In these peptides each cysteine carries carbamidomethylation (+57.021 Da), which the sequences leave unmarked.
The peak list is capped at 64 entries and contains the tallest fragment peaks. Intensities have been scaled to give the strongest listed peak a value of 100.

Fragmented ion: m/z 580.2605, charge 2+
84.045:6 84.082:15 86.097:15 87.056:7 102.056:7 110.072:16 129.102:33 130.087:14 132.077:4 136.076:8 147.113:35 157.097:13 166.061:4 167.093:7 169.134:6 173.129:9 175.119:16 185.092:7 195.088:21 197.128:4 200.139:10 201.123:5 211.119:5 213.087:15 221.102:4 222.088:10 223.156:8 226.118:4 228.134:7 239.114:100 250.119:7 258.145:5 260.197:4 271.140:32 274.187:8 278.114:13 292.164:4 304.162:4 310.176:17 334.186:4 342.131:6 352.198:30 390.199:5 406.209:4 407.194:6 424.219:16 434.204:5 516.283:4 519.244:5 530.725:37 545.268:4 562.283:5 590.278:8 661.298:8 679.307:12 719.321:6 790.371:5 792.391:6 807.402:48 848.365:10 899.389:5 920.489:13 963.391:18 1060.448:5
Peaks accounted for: 84.045 [immonium E-H2O] | 84.082 [immonium K-NH3] | 87.056 [immonium N] | 102.056 [immonium E] | 129.102 [y1-H2O] | 130.087 [y1-NH3] | 147.113 [y1] | 169.134 [a2] | 197.128 [b2] | 258.145 [y2-H2O] | 342.131 [int. PDE] | 390.199 [y3] | 519.244 [y4] | 530.725 [y9 2+] | 590.278 [y5] | 719.321 [y6] | 848.365 [y7] | 963.391 [y8] | 1060.448 [y9]
Best hit: VPDEEAENEK (0.99)
Modified residues: none
Elemental formula: C47H74N12O22
Mass error: +2.1 ppm
Intensity explained: 29%
Protein match: Nose resistant-to-fluoxetine protein N-terminal domain-containing protein (oac-32, A0A0K3AXT9)
Protein positions: 688-697

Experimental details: Species in the dataset: Caenorhabditis elegans and Homo sapiens. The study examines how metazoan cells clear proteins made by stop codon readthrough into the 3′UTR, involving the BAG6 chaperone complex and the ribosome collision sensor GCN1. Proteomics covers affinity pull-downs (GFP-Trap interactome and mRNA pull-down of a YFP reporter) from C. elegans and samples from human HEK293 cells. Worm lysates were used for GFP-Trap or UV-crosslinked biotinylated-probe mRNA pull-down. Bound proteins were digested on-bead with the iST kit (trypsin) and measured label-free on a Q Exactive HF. Protease used: trypsin. The instrument in this experiment was Q Exactive HF; ions were fragmented by HCD.